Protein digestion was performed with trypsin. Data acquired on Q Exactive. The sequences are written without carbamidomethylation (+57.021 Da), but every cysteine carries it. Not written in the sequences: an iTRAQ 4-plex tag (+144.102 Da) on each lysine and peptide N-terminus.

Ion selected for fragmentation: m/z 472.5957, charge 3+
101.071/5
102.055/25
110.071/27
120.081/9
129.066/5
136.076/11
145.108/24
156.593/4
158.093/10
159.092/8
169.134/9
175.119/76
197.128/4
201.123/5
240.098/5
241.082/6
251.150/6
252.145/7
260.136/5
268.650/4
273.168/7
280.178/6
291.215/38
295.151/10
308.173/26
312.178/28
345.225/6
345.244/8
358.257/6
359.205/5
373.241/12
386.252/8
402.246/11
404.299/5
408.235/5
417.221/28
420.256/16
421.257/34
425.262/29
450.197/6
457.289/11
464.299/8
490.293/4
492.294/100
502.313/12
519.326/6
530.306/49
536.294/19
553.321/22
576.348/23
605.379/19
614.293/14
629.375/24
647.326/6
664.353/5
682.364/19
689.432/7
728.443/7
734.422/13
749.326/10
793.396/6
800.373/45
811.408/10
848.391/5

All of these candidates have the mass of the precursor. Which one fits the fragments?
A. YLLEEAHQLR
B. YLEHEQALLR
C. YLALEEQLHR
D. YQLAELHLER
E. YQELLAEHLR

Choice C, YLALEEQLHR.

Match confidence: 0.99
Peak labels: immonium Q at 101.071 | immonium E at 102.055 | immonium H at 110.071 | immonium Y at 136.076 | tag ion at 145.108 | y2²⁺ at 156.593 | y1-NH3 at 158.093 | y1 at 175.119 | internal-LH at 251.150 | y4-NH3²⁺ at 268.650 | a1 at 280.178 | y2-NH3 at 295.151 | b1 at 308.173 | y2 at 312.178 | y3-NH3 at 408.235 | b2 at 421.257 | y3 at 425.262 | a3 at 464.299 | b3 at 492.294 | y4-NH3 at 536.294 | y4 at 553.321 | b4 at 605.379 | y5-H2O at 664.353 | y5 at 682.364 | b5 at 734.422 | y6-H2O at 793.396 | y6 at 811.408